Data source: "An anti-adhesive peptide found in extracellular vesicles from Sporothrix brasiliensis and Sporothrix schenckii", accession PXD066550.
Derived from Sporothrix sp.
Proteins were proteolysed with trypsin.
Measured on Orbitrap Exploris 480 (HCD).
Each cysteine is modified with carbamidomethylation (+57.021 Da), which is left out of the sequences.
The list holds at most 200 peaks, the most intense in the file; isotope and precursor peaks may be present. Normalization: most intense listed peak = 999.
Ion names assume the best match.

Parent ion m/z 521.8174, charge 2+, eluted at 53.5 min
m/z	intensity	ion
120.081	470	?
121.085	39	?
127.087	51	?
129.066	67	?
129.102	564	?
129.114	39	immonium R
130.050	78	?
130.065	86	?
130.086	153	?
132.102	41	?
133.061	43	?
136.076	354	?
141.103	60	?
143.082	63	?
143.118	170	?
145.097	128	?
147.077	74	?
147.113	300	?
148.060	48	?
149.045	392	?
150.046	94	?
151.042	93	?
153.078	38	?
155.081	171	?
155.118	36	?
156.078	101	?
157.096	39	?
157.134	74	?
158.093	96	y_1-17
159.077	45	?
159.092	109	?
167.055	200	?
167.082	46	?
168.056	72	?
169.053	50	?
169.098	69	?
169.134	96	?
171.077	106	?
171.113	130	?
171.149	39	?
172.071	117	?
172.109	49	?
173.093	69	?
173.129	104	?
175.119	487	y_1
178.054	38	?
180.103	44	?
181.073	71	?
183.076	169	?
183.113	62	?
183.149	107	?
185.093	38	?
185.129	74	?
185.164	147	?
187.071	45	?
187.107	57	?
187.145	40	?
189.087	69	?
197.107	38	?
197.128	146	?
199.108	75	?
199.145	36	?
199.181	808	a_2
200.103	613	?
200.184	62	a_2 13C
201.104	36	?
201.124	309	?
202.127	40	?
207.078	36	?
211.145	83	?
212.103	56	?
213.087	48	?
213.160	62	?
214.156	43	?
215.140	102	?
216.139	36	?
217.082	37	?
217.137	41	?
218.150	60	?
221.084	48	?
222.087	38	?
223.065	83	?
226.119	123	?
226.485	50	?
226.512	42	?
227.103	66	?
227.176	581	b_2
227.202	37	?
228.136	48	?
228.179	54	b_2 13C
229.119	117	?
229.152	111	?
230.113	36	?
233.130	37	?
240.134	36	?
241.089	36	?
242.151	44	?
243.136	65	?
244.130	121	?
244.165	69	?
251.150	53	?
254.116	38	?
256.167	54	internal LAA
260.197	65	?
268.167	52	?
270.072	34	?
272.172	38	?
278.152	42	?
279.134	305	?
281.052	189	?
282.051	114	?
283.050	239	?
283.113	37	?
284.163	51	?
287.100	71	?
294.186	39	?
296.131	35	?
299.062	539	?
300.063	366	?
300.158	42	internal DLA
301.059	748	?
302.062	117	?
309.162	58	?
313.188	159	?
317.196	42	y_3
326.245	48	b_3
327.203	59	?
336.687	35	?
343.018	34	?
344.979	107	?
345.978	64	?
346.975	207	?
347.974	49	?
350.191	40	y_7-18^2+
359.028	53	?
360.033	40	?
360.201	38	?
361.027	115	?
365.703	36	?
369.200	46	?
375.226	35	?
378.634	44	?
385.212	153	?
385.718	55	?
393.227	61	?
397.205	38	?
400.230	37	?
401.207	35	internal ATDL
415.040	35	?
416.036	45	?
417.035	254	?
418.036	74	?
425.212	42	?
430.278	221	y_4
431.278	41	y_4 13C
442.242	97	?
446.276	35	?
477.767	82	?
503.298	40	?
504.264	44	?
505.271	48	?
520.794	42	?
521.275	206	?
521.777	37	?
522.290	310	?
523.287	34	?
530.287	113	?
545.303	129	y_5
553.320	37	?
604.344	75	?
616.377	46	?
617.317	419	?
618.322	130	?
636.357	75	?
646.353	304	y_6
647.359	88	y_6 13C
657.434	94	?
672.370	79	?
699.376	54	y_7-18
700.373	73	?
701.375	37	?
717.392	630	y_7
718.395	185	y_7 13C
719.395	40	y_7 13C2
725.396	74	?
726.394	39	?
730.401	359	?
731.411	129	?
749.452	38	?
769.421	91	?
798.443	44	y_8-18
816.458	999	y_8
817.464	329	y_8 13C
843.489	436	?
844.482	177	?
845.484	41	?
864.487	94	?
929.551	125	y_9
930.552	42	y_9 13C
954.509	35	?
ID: ILVATDLAAR 99%
Mass error: +1.9 ppm | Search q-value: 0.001 | Neutral mass: 1041.620 Da